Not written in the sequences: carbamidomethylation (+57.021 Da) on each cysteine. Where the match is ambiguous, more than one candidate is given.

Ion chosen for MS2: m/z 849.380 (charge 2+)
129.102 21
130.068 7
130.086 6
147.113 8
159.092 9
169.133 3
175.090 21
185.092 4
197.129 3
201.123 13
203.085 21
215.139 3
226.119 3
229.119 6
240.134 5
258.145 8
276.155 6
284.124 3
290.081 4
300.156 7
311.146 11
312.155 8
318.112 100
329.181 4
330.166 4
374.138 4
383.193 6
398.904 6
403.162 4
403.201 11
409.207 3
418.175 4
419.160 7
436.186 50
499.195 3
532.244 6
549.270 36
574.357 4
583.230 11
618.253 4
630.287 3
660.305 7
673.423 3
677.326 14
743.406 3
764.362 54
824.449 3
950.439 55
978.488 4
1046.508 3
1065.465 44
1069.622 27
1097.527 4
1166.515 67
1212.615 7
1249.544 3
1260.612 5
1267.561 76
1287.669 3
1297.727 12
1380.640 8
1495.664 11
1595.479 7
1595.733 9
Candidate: MADLTTDWSQLCEK
Probability: 0.99
Runners-up: none found
PTMs: only the fixed ones | Cleavages seen: 12 of 13 | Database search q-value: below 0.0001 | From protein: Spectrin alpha chain (A0A5K4F8H0) | Position in protein: 867-880 | Order not shown by the fragments: M1-A2
Interpreted peaks: 147.11 [y1], 276.16 [y2], 436.19 [y3], 549.27 [y4], 677.33 [y5], 764.36 [y6], 950.44 [y7], 1065.47 [y8], 1166.52 [y9], 1267.56 [y10], 1380.64 [y11], 1495.66 [y12], 203.09 [b2], 318.11 [b3], 532.24 [b5], 129.10 [y1-H2O], 130.09 [y1-NH3], 258.15 [y2-H2O], 418.18 [y3-H2O], 419.16 [y3-NH3], 660.31 [y5-NH3], 1249.54 [y10-H2O], 175.09 [a2], 197.13 [int. LT-H2O], 201.12 [int. DL-CO], 215.14 [int. LT], 229.12 [int. DL], 290.08 [int. CE], 300.16 [int. ADL], 312.16 [int. DLT-H2O], 329.18 [int. SQL], 330.17 [int. DLT], 403.16 [int. TDW], 159.09 [imm W]
Likely also present: GSIGSPMPGELVTINVK (2+, m/z 849.96): 574.36 [y5], 630.29 [b7], 673.42 [y6], 1069.62 [y10]

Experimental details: Sample species: Schistosoma mansoni. Protease for the digest: trypsin.